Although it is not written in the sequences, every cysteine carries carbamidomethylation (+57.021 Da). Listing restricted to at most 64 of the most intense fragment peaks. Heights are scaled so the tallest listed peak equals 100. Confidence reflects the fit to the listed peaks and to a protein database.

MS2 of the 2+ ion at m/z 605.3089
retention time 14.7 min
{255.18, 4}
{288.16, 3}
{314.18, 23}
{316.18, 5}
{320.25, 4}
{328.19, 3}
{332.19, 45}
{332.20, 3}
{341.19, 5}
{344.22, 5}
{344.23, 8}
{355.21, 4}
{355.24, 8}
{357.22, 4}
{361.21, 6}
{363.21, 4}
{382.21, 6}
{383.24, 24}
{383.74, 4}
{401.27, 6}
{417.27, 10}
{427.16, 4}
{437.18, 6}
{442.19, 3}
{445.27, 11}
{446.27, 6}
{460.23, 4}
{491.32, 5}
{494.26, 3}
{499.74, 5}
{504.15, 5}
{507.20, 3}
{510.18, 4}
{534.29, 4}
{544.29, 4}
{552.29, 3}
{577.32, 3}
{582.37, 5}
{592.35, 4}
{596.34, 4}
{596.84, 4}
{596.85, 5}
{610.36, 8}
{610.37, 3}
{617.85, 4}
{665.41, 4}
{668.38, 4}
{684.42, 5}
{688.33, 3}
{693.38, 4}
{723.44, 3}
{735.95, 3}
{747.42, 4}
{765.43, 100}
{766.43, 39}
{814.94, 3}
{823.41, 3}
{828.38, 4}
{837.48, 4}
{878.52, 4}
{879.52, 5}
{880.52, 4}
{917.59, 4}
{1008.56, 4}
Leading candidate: TTELPDGIQVH [near certain, 99%]
PTMs: none
Calculated monoisotopic mass: 1208.6037 Da
Error: -0.4 ppm
Backbone bonds with an ion: 5 of 10
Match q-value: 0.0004
Protein match: Pentafunctional AROM polypeptide (ARO1, P08566)
Taxon: Saccharomyces cerevisiae
Measured neutral mass: 1208.603 Da
Cleavage: one end was not made by the enzyme
Identified fragments: 765.43 is y7 | 332.19 is b3 | 766.43 is y7 M+1 | 383.24 is y3 | 314.18 is b3-H2O | 445.27 is b4 | 417.27 is a4 | 747.42 is y7-H2O | 668.38 is y6 | 427.16 is b4-H2O | 878.52 is y8 | 255.18 is y2

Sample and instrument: The sample is from Saccharomyces cerevisiae. The digesting enzyme was trypsin. Fragments were measured at unit resolution, so match them within 0.5 m/z.